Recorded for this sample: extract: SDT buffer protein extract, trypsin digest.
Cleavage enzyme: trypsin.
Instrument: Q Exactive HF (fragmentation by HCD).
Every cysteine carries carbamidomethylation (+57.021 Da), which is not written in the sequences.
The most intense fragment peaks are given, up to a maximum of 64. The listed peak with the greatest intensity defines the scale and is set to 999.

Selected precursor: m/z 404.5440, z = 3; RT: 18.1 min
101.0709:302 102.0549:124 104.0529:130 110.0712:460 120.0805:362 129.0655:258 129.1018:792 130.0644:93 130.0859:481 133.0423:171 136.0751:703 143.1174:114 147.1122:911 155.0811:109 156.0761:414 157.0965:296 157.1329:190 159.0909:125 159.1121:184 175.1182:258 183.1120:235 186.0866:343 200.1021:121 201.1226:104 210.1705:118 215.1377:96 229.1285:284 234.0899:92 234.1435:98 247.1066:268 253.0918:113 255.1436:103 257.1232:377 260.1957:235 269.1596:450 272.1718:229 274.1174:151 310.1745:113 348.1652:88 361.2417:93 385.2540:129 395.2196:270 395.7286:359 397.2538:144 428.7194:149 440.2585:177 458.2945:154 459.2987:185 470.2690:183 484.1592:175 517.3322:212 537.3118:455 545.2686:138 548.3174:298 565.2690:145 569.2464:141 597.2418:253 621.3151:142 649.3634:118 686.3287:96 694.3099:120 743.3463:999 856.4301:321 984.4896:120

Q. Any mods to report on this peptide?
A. No, nothing to report.

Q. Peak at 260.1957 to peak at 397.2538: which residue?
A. For a gap of 137.0581, the match is histidine (H), with residue mass 137.0589.

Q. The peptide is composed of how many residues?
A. Number of residues: 12.

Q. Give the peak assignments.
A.
ion	m/z
y1	147.1122
y2	260.1957
y3	397.2538
y6	743.3463
y7	856.4301
y7 2+	428.7194
y9	984.4896
b2	157.0965
b8	686.3287
y1-NH3	130.0859
a2	129.1018
int. GAG	186.0866
int. AGA	200.1021
int. GAGA	257.1232
int. GCEH	484.1592
imm(E)	102.0549
imm(H)	110.0712
imm(C(cam))	133.0423

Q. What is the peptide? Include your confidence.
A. VGAGAIGCEHLK
Match confidence: 99%
Alternative assignments: -

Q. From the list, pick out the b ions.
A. b2 and b8.

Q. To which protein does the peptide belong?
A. E1 ubiquitin-activating enzyme (LOC116294644, A0A6P8HP33, Actinia tenebrosa), residues 477 to 488.